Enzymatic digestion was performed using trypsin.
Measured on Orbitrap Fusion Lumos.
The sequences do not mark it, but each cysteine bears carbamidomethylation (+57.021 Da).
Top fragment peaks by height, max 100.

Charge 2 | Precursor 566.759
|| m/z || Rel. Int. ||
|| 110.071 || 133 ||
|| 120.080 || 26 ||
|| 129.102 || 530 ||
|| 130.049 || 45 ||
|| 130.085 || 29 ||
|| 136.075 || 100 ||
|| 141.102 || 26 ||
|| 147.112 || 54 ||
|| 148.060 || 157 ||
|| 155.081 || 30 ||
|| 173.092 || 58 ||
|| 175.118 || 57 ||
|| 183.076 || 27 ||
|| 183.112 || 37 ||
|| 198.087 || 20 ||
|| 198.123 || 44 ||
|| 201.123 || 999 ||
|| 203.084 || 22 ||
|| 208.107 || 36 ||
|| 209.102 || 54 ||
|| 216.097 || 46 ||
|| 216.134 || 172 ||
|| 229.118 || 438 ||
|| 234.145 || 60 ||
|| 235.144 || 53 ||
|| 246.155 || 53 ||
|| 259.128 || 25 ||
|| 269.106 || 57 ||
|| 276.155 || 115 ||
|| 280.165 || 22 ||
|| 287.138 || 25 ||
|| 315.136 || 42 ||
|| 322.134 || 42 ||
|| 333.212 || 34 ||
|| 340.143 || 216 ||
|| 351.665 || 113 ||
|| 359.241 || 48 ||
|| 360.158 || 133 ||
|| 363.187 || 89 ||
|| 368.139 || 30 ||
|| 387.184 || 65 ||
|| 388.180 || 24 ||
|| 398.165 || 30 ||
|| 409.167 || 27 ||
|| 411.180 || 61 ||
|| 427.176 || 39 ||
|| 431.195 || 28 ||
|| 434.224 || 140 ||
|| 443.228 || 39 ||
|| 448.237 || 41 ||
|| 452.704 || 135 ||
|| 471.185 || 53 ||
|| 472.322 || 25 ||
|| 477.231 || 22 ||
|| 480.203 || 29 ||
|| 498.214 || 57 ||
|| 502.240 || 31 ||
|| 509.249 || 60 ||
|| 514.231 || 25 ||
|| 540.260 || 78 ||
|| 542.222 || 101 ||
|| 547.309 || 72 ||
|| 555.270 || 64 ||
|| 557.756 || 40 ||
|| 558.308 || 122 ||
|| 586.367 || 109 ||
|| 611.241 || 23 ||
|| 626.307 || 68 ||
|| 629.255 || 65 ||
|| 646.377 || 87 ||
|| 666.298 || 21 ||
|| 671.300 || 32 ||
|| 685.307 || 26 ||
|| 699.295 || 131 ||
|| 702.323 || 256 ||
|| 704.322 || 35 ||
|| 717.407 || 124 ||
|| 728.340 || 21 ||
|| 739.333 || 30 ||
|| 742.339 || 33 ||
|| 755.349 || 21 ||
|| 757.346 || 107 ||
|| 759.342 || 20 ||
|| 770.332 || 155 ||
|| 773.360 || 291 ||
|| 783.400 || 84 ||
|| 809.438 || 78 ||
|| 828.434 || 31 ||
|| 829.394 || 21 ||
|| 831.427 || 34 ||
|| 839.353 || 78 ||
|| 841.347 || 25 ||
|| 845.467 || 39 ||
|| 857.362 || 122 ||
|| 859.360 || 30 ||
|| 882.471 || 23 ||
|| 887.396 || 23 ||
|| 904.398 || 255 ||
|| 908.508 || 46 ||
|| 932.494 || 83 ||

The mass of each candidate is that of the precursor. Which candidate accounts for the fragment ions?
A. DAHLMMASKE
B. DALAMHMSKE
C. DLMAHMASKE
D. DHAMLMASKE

C, i.e. DLMAHMASKE. Compare the matched b and y ions: 8 for A, 7 for B, 17 for C and 8 for D.

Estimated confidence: 99%
Fragment annotation:
110.07  H immonium
130.05  y1-H2O
148.06  y1
198.12  int(SK-H2O)
201.12  a2
203.08  int(MA)
209.10  int(AH)
216.13  int(SK)
229.12  b2
259.13  y2-NH3
269.11  int(HM)
276.16  y2
340.14  int(MAH)
351.67  y6^2+
360.16  b3
363.19  y3
387.18  y7^2+
411.18  int(AHMA)
427.18  int(HMAS)
431.20  b4
434.22  y4
452.70  y8^2+
471.19  int(MAHM)
509.25  y9^2+
557.76  p-H2O^2+
671.30  a6
699.30  b6
702.32  y6
742.34  a7
755.35  y7-H2O
770.33  b7
773.36  y7
839.35  b8-H2O
857.36  b8
904.40  y8